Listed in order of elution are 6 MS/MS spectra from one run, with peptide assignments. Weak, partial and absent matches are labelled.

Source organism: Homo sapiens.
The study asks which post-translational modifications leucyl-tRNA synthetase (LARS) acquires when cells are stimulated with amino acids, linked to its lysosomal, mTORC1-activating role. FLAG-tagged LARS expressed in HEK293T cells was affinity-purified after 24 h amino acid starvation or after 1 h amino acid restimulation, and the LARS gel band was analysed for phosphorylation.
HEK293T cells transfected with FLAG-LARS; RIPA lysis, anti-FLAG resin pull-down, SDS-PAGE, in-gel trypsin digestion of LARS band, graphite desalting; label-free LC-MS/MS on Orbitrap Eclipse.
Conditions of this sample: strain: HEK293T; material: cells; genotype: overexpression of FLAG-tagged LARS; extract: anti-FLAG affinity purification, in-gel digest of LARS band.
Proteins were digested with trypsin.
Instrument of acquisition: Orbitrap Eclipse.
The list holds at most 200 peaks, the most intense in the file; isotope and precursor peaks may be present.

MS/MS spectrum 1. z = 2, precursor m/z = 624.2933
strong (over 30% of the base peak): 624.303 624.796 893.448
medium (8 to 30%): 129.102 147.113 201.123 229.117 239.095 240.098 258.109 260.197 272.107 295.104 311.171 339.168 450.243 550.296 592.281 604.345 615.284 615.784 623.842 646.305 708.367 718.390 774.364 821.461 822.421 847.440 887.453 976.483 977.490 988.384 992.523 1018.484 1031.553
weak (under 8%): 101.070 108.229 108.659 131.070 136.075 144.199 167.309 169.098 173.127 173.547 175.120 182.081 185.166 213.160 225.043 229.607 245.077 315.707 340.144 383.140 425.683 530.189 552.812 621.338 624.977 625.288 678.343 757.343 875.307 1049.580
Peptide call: C(pyrocam)KEENC(cam)AILK
P(correct): 0.75
Other candidates: none
Measured neutral mass: 1246.572 Da
Peaks accounted for:
* 147.113 = y1
* 260.197 = y2
* 129.102 = y1-H2O
* 615.284 = p-H2O 2+
* 615.784 = p-H2O 2+ isotope
* 272.107 = b2
* 847.440 = y7
* 718.390 = y6
* 976.483 = y8
* 604.345 = y5
* 988.384 = b8
* 977.490 = y8 isotope
* 530.189 = b4
* 875.307 = b7
* 383.140 = b3-H2O

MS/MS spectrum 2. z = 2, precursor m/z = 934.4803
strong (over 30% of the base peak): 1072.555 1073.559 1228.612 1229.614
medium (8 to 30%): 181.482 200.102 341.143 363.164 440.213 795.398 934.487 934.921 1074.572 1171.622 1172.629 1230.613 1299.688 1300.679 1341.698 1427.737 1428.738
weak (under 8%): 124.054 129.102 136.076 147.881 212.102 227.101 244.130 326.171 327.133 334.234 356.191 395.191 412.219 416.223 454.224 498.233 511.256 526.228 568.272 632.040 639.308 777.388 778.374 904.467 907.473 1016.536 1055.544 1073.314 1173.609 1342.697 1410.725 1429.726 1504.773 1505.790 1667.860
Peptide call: DGIPGAQGIM(ox)GKPGDRGPK selected as M+1
P(correct): 0.60
Other candidates: none
Measured neutral mass: 1866.946 Da (M+1 peak)
Peaks accounted for:
* 1427.737 = y14
* 1171.622 = y11
* 1428.738 = y14 isotope
* 1172.629 = y11 isotope
* 440.213 = b5
* 412.219 = a5
* 639.308 = b7
* 129.102 = y1-H2O

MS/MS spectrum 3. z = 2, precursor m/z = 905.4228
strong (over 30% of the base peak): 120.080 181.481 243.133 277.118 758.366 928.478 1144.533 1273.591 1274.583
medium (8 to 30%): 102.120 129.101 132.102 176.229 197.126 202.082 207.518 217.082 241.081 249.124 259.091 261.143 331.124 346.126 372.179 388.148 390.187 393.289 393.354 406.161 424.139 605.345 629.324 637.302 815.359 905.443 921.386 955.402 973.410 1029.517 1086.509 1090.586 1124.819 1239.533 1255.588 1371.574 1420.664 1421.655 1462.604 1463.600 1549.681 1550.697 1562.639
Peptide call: SNEGKLEGLTDEFEEL
P(correct): 0.99
Other candidates: none
Mods: none | Cleavages seen: 12 of 15 | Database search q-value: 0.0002 | Measured neutral mass: 1808.831 Da | Order not shown by the fragments: S1-N2, K5-L6, G8-L9
Peaks accounted for:
* 243.133 = y2-H2O
* 1273.591 = b12
* 758.366 = b7
* 928.478 = b9
* 120.080 = immonium F
* 1274.583 = b12 isotope
* 277.118 = int(EF)
* 1144.533 = b11
* 1420.664 = b13
* 637.302 = b12 2+
* 132.102 = y1
* 346.126 = int(TDE)
* 202.082 = b2
* 1255.588 = b12-H2O
* 1421.655 = b13 isotope
* 249.124 = int(EF-CO)
* 241.081 = int(EE-H2O)
* 331.124 = b3
* 259.091 = int(EE)
* 388.148 = b4
* 1029.517 = b10
* 372.179 = y3-H2O
* 629.324 = b6
* 390.187 = y3
* 406.161 = int(EFE)
* 261.143 = y2
* 217.082 = int(TD)

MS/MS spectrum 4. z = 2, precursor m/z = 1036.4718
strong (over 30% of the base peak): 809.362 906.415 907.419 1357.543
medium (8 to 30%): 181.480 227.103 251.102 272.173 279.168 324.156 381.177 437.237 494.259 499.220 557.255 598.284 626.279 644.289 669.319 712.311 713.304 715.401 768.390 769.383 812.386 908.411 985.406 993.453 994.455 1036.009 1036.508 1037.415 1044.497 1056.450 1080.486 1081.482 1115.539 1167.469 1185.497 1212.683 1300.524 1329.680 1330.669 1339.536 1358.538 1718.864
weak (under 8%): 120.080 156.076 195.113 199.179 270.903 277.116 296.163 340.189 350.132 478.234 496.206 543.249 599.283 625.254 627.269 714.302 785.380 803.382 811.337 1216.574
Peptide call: IGEEQSPEDAEDGPPELLF
P(correct): 0.90
Other candidates: none
Mods: none | Cleavages seen: 8 of 18 | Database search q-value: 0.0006 | Protein: Histone-binding protein RBBP4 (RBBP4, Q09028) | Measured neutral mass: 2070.929 Da | Order not shown by the fragments: I1-Q5, P7-D9, P14-L17, L18-F19
Peaks accounted for:
* 1357.543 = b13
* 644.289 = b6
* 715.401 = y6
* 1300.524 = b12
* 1339.536 = b13-H2O
* 626.279 = b6-H2O
* 381.177 = int(GPPE)
* 557.255 = b5
* 1167.469 = b11-H2O
* 324.156 = int(PPE)
* 1358.538 = b13 isotope
* 437.237 = int(PPEL)
* 1056.450 = b10
* 279.168 = y2
* 1185.497 = b11
* 985.406 = b9
* 120.080 = immonium F
* 340.189 = int(PEL)
* 627.269 = b6-NH3

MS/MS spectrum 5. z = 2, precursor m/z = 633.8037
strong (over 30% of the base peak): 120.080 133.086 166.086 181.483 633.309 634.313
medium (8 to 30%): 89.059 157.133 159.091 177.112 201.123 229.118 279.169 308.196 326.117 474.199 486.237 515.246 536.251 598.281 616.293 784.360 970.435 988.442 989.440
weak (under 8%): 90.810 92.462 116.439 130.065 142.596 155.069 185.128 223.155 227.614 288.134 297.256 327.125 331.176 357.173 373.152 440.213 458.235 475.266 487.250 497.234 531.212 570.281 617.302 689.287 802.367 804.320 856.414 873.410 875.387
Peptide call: LASDGATWADIF
P(correct): 0.99
Other candidates: none
Mods: none | Cleavages seen: 7 of 11 | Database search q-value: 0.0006 | Protein: Putative phospholipase B-like 2 (PLBD2, Q8NHP8) | Measured neutral mass: 1265.593 Da | Order not shown by the fragments: L1-A2, S3-A6
Peaks accounted for:
* 166.086 = y1
* 120.080 = immonium F
* 988.442 = b10
* 201.123 = int(DI-CO)
* 989.440 = b10 isotope
* 598.281 = b7-H2O
* 784.360 = b8-H2O
* 474.199 = int(TWAD)
* 616.293 = b7
* 486.237 = int(WADI)
* 279.169 = y2
* 159.091 = immonium W
* 229.118 = int(DI)
* 157.133 = a2
* 515.246 = b6
* 373.152 = int(WAD)
* 802.367 = b8
* 487.250 = a6
* 288.134 = int(TW)
* 185.128 = b2
* 873.410 = b9
* 497.234 = b6-H2O
* 617.302 = b7 isotope

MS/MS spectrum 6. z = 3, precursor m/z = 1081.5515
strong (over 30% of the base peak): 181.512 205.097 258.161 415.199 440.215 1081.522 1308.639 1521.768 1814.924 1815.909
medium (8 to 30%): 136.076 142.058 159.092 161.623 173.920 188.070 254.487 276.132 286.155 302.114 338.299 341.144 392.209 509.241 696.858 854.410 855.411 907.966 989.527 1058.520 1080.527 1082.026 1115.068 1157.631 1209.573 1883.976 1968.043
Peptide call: WVEVGNSGVFRPEMLLPM(ox)GLPENVSVIAW
P(correct): 0.90
Other candidates: none
Mods: oxidation on M18 | Cleavages seen: 7 of 28 | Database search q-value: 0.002 | Protein: Phenylalanine--tRNA ligase alpha subunit (FARSA, Q9Y285) | Measured neutral mass: 3241.633 Da | Order not shown by the fragments: W1-V2, V4-L16, P17-G19, P21-I27
Peaks accounted for:
* 1814.924 = b16
* 415.199 = b3
* 205.097 = y1
* 258.161 = a2
* 440.215 = int(PENV)
* 341.144 = int(PEN)
* 276.132 = y2
* 1058.520 = b19 2+
* 1115.068 = b20 2+
* 286.155 = b2
* 159.092 = immonium W
* 907.966 = b16 2+
* 302.114 = int(PM(ox)G)